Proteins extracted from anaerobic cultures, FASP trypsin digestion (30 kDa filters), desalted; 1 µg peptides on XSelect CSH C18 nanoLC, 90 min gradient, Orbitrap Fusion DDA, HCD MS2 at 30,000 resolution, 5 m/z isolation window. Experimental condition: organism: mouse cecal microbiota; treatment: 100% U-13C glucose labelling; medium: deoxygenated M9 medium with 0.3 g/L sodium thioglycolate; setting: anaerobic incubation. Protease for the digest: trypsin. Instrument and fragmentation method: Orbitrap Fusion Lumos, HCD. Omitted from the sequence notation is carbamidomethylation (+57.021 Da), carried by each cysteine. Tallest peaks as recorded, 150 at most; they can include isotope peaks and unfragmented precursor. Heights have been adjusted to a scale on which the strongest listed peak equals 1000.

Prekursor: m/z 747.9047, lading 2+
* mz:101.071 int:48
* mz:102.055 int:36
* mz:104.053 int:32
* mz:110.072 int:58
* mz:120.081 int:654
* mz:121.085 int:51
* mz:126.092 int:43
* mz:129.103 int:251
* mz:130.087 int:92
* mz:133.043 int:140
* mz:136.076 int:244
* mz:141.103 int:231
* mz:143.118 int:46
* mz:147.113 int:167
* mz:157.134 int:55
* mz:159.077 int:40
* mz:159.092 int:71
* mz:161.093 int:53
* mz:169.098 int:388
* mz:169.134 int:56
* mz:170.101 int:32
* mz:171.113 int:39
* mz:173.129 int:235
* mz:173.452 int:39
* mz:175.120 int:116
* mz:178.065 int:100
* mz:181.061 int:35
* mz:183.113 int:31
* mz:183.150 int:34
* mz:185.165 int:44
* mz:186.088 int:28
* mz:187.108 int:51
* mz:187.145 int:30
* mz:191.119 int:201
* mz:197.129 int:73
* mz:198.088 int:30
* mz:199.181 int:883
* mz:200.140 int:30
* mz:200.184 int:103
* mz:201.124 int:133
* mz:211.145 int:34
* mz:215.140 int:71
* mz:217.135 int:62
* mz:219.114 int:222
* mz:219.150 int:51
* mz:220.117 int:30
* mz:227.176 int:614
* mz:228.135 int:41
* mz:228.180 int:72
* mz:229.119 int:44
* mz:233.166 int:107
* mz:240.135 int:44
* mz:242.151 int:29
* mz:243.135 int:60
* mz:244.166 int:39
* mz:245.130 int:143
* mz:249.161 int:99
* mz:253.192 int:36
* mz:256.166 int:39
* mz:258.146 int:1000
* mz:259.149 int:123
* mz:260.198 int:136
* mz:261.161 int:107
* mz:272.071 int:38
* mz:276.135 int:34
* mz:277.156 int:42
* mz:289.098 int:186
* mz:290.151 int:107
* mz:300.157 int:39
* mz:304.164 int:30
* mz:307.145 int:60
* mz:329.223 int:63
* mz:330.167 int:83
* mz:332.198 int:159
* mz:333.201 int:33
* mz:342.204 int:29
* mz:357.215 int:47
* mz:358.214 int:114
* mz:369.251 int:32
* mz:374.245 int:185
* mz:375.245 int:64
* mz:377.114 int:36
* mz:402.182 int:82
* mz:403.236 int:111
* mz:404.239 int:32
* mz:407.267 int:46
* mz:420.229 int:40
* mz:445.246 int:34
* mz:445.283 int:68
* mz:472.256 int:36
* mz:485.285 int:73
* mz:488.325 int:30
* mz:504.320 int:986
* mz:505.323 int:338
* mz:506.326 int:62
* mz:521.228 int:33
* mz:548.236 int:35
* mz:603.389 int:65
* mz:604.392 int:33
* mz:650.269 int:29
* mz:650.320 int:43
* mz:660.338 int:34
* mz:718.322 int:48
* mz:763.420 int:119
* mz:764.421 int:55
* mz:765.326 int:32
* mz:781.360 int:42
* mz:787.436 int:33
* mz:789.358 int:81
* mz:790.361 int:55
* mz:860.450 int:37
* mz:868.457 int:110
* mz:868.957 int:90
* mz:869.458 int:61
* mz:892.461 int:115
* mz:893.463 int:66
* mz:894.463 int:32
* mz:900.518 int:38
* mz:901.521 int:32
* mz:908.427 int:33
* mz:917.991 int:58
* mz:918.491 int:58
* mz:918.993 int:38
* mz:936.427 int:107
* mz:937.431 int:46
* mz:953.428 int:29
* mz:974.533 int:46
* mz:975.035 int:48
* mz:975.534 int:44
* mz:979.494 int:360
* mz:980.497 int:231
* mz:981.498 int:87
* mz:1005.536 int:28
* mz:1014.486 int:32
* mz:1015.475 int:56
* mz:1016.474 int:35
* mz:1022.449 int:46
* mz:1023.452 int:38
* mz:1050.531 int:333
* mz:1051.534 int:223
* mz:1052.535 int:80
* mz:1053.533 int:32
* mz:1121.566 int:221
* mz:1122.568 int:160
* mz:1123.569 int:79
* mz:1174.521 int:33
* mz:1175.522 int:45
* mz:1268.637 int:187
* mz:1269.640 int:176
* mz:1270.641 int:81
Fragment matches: 102.055 is E immonium; 120.081 is F immonium; 121.085 is F immonium iso1; 129.103 is y1-H2O; 130.087 is y1-NH3; 133.043 is C(cam) immonium; 147.113 is y1; 159.077 is internal AS; 169.134 is internal VP-CO; 191.119 is internal FA-CO; 197.129 is internal VP; 199.181 is a2; 200.184 is a2 iso1; 217.135 is internal PF-CO; 219.114 is internal FA; 220.117 is internal FA iso1; 227.176 is b2; 228.180 is b2 iso1; 233.166 is internal LF-CO; 245.130 is internal PF; 260.198 is y2; 261.161 is internal LF; 290.151 is internal FAA; 332.198 is internal LFA; 333.201 is internal LFA iso1; 358.214 is internal PFI; 374.245 is b3; 375.245 is b3 iso1; 377.114 is internal SEC; 403.236 is internal LFAA; 404.239 is internal LFAA iso1; 407.267 is y3; 445.283 is b4; 504.320 is y4; 505.323 is y4 iso1; 506.326 is y4 iso2; 603.389 is y5; 604.392 is y5 iso1; 763.420 is y6; 764.421 is y6 iso1; 892.461 is y7; 893.463 is y7 iso1; 894.463 is y7 iso2; 979.494 is y8; 980.497 is y8 iso1; 981.498 is y8 iso2; 1050.531 is y9; 1051.534 is y9 iso1; 1052.535 is y9 iso2; 1053.533 is y9 iso3; 1121.566 is y10; 1122.568 is y10 iso1; 1123.569 is y10 iso2; 1268.637 is y11; 1269.640 is y11 iso1; 1270.641 is y11 iso2
Best match: ILFAASECVPFIK (secure)
Elemental formula: C71H111N15O18S
Bonds covered: 11 of 12
Measured neutral mass: 1493.795 Da
Order not shown by the fragments: none
Likely also present: SDREVMAFCQSFMTELCK (3+), giving 307.145 is y2; 420.229 is y3; 650.320 is y5; 718.322 is b6; 781.360 is y6; 789.358 is b7; 936.427 is b8